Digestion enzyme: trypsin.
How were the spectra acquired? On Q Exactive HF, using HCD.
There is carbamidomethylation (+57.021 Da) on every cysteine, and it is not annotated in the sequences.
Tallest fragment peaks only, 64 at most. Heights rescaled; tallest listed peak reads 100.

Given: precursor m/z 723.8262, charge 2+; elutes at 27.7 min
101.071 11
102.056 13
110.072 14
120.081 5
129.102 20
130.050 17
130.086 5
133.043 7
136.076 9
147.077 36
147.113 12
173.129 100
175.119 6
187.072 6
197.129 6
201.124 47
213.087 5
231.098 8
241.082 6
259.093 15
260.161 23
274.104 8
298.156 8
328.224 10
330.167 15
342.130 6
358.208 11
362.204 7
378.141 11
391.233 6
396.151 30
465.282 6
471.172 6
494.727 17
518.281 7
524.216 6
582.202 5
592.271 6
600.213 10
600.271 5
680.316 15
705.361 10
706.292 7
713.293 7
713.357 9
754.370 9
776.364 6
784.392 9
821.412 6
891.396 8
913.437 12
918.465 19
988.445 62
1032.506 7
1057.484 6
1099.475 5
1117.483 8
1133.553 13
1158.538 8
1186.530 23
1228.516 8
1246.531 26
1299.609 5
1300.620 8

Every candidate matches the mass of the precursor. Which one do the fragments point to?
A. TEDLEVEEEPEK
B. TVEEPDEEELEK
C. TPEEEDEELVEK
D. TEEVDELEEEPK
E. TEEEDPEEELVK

TVEEPDEEELEK, labeled B. b and y ions matched in the spectrum: 4 for A, 10 for B, 1 for C, 4 for D and 2 for E.

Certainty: secure, 99%
Assignments: 102.056 Imm-E | 129.102 y1-H2O | 130.086 y1-NH3 | 147.113 y1 | 173.129 a2 | 201.124 b2 | 330.167 b3 | 342.130 internal EPD | 471.172 internal EEPD | 494.727 y8++ | 518.281 y4 | 600.213 internal PDEEE | 713.293 internal PDEEEL | 776.364 y6 | 891.396 y7 | 988.445 y8 | 1099.475 y9-H2O | 1117.483 y9 | 1228.516 y10-H2O | 1246.531 y10